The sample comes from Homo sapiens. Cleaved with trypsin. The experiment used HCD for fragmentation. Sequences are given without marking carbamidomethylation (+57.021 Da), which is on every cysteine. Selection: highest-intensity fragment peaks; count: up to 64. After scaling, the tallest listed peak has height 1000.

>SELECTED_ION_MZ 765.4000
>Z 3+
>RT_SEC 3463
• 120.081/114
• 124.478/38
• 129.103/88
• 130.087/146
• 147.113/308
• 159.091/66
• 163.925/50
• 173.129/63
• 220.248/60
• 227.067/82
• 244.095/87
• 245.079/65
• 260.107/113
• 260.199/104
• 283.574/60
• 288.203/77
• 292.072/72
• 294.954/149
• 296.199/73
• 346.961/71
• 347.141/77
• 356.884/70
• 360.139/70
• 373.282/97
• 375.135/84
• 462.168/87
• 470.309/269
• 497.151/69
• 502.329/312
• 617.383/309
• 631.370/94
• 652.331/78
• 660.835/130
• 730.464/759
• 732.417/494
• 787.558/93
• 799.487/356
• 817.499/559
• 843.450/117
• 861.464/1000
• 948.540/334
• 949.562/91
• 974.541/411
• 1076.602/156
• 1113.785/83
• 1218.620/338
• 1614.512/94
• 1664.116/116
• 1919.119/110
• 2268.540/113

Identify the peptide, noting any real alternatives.
RISIFLSMQDEIETEEIIK
Match probability: 0.90

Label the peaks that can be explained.
120.081 = imm(F), 129.103 = y1-H2O, 130.087 = y1-NH3, 147.113 = y1, 227.067 = int(DE-H2O), 244.095 = int(QD), 245.079 = int(DE), 260.107 = int(MQ), 260.199 = y2, 347.141 = int(SMQ), 360.139 = int(ETE), 373.282 = y3, 375.135 = int(MQD), 462.168 = int(SMQD), 470.309 = b4, 502.329 = y4, 617.383 = b5, 631.370 = y5, 652.331 = b11-NH3 2+, 660.835 = b11 2+, 730.464 = b6, 732.417 = y6, 799.487 = b7-H2O, 817.499 = b7, 843.450 = y7-H2O, 861.464 = y7, 948.540 = b8, 974.541 = y8, 1076.602 = b9, 1218.620 = y10

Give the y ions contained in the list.
y1, y2, y3, y4, y5, y6, y7, y8 and y10.

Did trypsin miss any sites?
1 missed, following R1.